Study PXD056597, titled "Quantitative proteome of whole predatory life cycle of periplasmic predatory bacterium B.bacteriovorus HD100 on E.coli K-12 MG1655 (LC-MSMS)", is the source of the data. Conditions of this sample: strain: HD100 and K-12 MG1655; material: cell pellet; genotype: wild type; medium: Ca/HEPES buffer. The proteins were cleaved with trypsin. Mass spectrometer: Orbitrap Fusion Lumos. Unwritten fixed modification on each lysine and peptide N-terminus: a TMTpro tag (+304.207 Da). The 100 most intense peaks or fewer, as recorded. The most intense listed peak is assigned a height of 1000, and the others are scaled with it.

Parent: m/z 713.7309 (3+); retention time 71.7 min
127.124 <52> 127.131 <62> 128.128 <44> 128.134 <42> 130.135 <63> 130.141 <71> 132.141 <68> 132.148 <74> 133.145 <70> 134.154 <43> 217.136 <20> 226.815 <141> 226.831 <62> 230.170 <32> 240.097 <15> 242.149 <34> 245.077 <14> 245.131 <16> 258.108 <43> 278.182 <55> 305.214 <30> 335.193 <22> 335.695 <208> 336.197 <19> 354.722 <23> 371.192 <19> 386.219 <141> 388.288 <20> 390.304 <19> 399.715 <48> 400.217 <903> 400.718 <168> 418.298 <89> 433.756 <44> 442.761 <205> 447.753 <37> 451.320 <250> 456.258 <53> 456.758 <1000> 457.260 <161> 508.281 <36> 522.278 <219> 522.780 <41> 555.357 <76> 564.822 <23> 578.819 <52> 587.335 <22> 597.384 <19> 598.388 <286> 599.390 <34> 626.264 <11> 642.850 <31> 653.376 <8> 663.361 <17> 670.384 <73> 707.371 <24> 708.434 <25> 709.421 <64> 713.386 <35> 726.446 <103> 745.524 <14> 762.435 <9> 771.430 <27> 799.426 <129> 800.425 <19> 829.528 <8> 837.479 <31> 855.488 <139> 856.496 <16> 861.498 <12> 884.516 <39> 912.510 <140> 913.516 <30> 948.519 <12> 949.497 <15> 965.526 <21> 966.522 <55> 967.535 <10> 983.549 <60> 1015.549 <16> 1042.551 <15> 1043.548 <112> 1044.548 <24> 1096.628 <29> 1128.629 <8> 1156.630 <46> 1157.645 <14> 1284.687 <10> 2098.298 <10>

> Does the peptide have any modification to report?
Modifications to report: none.

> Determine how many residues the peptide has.
It has 12 residues.

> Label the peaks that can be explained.
127.12: tag reporter | 127.13: tag reporter | 128.13: tag reporter | 128.13: tag reporter | 130.14: tag reporter | 130.14: tag reporter | 132.14: tag reporter | 132.15: tag reporter | 133.15: tag reporter | 134.15: tag reporter | 217.14: int. LM-CO | 240.10: int. QE-H2O | 242.15: int. LQ | 245.08: int. DE | 245.13: int. LM | 258.11: int. QE | 278.18: b2++ | 305.21: intact tag | 335.70: b3++ | 336.20: b3++ isotope | 371.19: int. LQE | 390.30: a1 | 400.22: b4++ | 400.72: b4++ isotope | 418.30: b1 | 447.75: b5-H2O++ | 451.32: y1 | 456.76: b5++ | 457.26: b5++ isotope | 522.28: b6++ | 522.78: b6++ isotope | 555.36: b2 | 578.82: b7++ | 598.39: y2 | 599.39: y2 isotope | 642.85: b8++ | 670.38: b3 | 707.37: b9++ | 708.43: y3-H2O | 709.42: y3-NH3 | 726.45: y3 | 771.43: a4 | 799.43: b4 | 800.43: b4 isotope | 837.48: y4-H2O | 855.49: y4 | 856.50: y4 isotope | 884.52: a5 | 912.51: b5 | 913.52: b5 isotope | 966.52: y5-NH3 | 983.55: y5 | 1015.55: a6 | 1043.55: b6 | 1044.55: b6 isotope | 1096.63: y6 | 1156.63: b7 | 1284.69: b8

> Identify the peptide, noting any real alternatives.
LHDELMLQEQFK
Assignment confidence: 99%